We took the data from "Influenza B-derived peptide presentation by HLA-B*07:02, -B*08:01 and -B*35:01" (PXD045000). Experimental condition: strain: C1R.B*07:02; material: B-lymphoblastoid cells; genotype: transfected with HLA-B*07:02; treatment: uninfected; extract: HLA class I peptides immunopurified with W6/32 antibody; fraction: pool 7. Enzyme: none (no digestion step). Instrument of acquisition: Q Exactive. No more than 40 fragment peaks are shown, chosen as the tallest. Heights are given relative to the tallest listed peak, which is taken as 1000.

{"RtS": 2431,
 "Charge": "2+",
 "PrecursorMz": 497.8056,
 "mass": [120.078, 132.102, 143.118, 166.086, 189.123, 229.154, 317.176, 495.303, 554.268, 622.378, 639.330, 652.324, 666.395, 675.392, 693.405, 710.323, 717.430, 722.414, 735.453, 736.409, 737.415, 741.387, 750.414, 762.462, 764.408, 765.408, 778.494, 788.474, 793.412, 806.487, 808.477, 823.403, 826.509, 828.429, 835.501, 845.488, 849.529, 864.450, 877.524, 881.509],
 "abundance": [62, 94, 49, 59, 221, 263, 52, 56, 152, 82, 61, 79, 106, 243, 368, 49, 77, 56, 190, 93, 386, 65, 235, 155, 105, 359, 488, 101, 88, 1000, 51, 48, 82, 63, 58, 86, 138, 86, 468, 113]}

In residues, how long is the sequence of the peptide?
Length: 10 residues.

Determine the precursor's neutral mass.
993.597 Da, calculated as (m/z − 1.00728) × 2.

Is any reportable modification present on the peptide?
Nope.

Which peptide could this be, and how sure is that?
APARVPTLAV
Conf.: high, 99%
Close rivals: n/a

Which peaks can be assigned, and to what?
y2 189.123
b5 495.303
b7-H2O 675.392
b7 693.405
a8 778.494
b8-H2O 788.474
b8 806.487
y8 826.509
a9 849.529
b9 877.524

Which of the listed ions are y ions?
y2 and y8.

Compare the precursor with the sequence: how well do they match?
The m/z calculates to 497.8058, so the error is -0.5 ppm.

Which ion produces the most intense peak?
m/z 806.487 is assigned as b8, that is, the first 8 residues (APARVPTL), charge 1+.

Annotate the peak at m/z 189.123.
Ion y2 is the peak at m/z 189.123: the last 2 residues (AV), charge 1+.